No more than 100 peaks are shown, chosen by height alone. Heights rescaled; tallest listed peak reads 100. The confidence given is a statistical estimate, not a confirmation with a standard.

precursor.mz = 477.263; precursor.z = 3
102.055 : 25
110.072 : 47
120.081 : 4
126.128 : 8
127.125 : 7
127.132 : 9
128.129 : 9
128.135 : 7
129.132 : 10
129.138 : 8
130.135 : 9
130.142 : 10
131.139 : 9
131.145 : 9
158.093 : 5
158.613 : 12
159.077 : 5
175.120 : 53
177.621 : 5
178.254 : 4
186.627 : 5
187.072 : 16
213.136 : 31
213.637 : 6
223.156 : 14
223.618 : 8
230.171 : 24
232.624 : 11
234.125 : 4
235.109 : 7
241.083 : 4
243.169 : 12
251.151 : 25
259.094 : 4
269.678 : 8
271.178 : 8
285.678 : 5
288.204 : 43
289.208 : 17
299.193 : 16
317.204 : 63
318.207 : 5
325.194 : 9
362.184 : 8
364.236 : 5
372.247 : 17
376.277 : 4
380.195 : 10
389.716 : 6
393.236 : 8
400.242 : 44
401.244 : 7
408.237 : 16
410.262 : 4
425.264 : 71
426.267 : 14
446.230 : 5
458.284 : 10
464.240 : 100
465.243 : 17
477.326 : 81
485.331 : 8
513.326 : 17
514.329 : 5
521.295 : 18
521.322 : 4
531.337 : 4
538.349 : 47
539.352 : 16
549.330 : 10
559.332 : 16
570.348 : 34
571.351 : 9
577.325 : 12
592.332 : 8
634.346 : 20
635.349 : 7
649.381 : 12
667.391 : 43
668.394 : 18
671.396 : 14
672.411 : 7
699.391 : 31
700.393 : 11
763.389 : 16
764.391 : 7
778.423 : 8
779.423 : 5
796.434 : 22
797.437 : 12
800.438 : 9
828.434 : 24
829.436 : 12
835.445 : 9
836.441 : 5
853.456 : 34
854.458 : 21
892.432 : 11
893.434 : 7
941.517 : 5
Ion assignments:
- 175.120: y1
- 288.204: y2
- 425.264: y3
- 213.136: y3(2+)
- 538.349: y4
- 269.678: y4(2+)
- 667.391: y5
- 796.434: y6
- 853.456: y7
- 317.204: b1
- 464.240: b2
- 577.325: b3
- 634.346: b4
- 763.389: b5
- 892.432: b6
- 158.093: y1-17
- 271.178: y2-17
- 408.237: y3-17
- 521.322: y4-17
- 649.381: y5-18
- 325.194: y5-18(2+)
- 778.423: y6-18
- 389.716: y6-18(2+)
- 835.445: y7-18
- 400.242: b2-64
- 446.230: b2-18
- 513.326: b3-64
- 570.348: b4-64
- 699.391: b5-64
- 828.434: b6-64
- 941.517: b7-64
- 549.330: a3
- 159.077: int GE-28
- 187.072: int GE
- 223.156: int LH-28
- 241.083: int EE-18
- 251.151: int LH
- 259.094: int EE
- 362.184: int ELH-18
- 364.236: int LHL
- 380.195: int ELH
- 102.055: imm(E)
- 110.072: imm(H)
- 230.171: whole tag
- 126.128: tag reporter
- 127.125: tag reporter
- 127.132: tag reporter
- 128.129: tag reporter
- 128.135: tag reporter
- 129.132: tag reporter
- 129.138: tag reporter
- 130.135: tag reporter
- 130.142: tag reporter
- 131.139: tag reporter
- 131.145: tag reporter
- 213.637: y3(2+) 13C
- 289.208: y2 13C
- 318.207: b1 13C
- 401.244: b2-64 13C
- 426.267: y3 13C
- 465.243: b2 13C
- 514.329: b3-64 13C
- 539.352: y4 13C
- 571.351: b4-64 13C
- 635.349: b4 13C
- 668.394: y5 13C
- 700.393: b5-64 13C
- 764.391: b5 13C
- 779.423: y6-18 13C
- 797.437: y6 13C
- 829.436: b6-64 13C
- 836.441: y7-18 13C
- 854.458: y7 13C
- 893.434: b6 13C
Possible identities:
* (tmt)-SM(ox)LGEELHLR: 99%
PTMs: a TMT 6/10/11-plex tag on the N-terminus and oxidation on M2; Molecular formula: C58[13C]4H105N16[15N]O19S; Calculated monoisotopic mass: 1428.7598 Da; Protein: 4Fe-4S ferredoxin-type domain-containing protein (Dhaf_2910, B8FYL0); Protein positions: 110-119; Species: Desulfitobacterium hafniense; Order not fixed by the main ion series: none

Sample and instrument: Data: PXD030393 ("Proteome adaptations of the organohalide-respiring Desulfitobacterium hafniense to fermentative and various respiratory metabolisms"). The sample comes from Desulfitobacterium hafniense DCB-2. Cell pellets sonicated, SDS-solubilised, FASP digestion with Lys-C/trypsin, TMT10plex labelling, pooled, OFF-Gel fractionation into 12 fractions; nano RP C18 LC on Orbitrap Fusion Lumos, top-speed DDA with HCD. Recorded for this sample: strain: DCB-2; material: cells; extract: OFF-Gel peptide fraction; fraction: 04. The sample was digested using trypsin. Instrument used: Orbitrap Fusion Lumos. Fragmentation used: HCD.